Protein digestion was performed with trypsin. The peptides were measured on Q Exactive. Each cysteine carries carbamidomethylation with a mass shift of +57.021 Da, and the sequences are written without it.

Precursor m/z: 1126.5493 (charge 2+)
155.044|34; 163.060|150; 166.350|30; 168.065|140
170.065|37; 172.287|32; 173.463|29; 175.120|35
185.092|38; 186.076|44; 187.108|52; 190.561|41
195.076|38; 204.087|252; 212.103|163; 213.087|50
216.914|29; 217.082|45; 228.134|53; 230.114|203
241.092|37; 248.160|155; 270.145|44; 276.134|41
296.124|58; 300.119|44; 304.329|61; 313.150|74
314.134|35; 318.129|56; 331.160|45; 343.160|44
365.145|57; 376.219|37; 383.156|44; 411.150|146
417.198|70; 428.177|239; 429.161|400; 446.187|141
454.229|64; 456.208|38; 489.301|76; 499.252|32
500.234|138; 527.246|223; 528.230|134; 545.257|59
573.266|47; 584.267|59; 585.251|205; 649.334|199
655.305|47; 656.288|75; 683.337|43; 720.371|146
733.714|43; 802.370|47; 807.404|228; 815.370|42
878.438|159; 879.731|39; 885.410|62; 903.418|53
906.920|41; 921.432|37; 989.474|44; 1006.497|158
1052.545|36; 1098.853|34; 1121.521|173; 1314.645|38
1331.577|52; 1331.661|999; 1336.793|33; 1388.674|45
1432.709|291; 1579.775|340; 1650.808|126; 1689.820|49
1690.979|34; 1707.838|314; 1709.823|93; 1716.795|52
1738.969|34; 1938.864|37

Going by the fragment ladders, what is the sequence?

The precursor's neutral mass is 2251.084 Da, given m/z 1126.5493 and charge 2+.

y ladder, read from the C-terminal end, beginning with water plus a proton (19.018):
y2 248.160: +229.142 = possibly K + T (order not shown)
y3 376.219: +128.059 = Q
y4 489.301: +113.082 = L/I
y5 649.334: +160.033 = C(+57.02)
y6 720.371: +71.037 = A
y7 807.404: +87.033 = S
y8 878.438: +71.034 = A
y9 1006.497: +128.059 = Q
y10 1121.521: +115.024 = D
y12 1331.661: +210.140 = possibly L/I + P (order not shown)
y13 1432.709: +101.048 = T
y14 1579.775: +147.066 = F
y15 1650.808: +71.033 = A
y16 1707.838: +57.030 = G
Final y -> MH+: 544.25 = a gap that this step does not resolve

b fragments, read from the N-terminus, starting with one proton (1.007):
b2 230.114: +229.107 = possibly Q + T (order not shown)
b3 331.160: +101.046 = T
b4 446.187: +115.027 = D
b5 545.257: +99.070 = V
b 921.432: +376.175 = a gap that this step does not resolve

Sequence with mass gaps: <gap 229.107>TDVGAFT<gap 210.140>DQASACLQ<gap 229.142>. L stands for leucine or isoleucine, which have the same mass.

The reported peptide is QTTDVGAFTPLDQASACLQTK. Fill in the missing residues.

QT accounts for the 229.107 gap (calc. 229.106).
PL accounts for the 210.140 gap (calc. 210.137).
TK accounts for the 229.142 gap (calc. 229.143).
Calculated mass 2251.079 Da; observed 2251.084 Da.

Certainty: confident, 99%
Peak identities: 212.103 -> b2-H2O, 213.087 -> b2-NH3, 217.082 -> int. TD, 228.134 -> int. VGA, 230.114 -> b2, 248.160 -> y2, 276.134 -> int. GAF, 300.119 -> int. TTD-H2O, 313.150 -> b3-H2O, 314.134 -> b3-NH3, 318.129 -> int. TTD, 331.160 -> b3, 343.160 -> int. DVGA, 376.219 -> y3, 417.198 -> int. TTDV, 428.177 -> b4-H2O, 429.161 -> b4-NH3, 446.187 -> b4, 454.229 -> int. PLDQ, 489.301 -> y4, 527.246 -> b5-H2O, 528.230 -> b5-NH3, 545.257 -> b5, 584.267 -> b6-H2O, 585.251 -> b6-NH3, 649.334 -> y5, 655.305 -> b7-H2O, 656.288 -> b7-NH3, 720.371 -> y6, 802.370 -> b8-H2O, 807.404 -> y7, 878.438 -> y8, 903.418 -> b9-H2O, 921.432 -> b9, 989.474 -> y9-NH3, 1006.497 -> y9, 1121.521 -> y10, 1314.645 -> y12-NH3, 1331.661 -> y12, 1432.709 -> y13, 1579.775 -> y14, 1650.808 -> y15, 1689.820 -> y16-H2O, 1707.838 -> y16